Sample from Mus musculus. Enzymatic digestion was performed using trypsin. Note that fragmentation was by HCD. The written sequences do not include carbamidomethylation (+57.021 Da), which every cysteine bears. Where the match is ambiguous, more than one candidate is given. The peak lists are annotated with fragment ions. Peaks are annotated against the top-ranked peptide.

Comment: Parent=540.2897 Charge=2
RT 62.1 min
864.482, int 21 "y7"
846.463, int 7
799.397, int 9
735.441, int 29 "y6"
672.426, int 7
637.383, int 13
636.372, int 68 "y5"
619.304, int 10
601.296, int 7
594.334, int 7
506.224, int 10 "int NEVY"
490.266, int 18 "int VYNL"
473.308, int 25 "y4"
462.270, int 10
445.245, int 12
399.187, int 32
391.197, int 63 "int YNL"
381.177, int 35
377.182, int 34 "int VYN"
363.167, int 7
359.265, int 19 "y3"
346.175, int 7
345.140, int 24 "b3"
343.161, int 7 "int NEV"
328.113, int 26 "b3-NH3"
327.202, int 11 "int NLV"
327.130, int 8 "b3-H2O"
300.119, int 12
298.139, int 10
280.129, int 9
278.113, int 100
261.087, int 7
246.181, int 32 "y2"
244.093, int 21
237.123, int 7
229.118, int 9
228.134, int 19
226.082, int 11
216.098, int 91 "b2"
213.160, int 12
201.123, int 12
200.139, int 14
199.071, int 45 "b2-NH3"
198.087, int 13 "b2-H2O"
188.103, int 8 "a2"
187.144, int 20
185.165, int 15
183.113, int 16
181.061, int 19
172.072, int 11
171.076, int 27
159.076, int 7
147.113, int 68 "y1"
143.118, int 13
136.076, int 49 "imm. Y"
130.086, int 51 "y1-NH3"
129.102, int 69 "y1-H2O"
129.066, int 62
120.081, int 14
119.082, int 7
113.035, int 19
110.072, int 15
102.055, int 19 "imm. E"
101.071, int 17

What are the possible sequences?
#1 TNEVYNLVK - 99%

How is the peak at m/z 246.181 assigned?
Identity of m/z 246.181: y2 - the last 2 residues (VK), charge 1+.

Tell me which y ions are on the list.
y1, y2, y3, y4, y5, y6 and y7.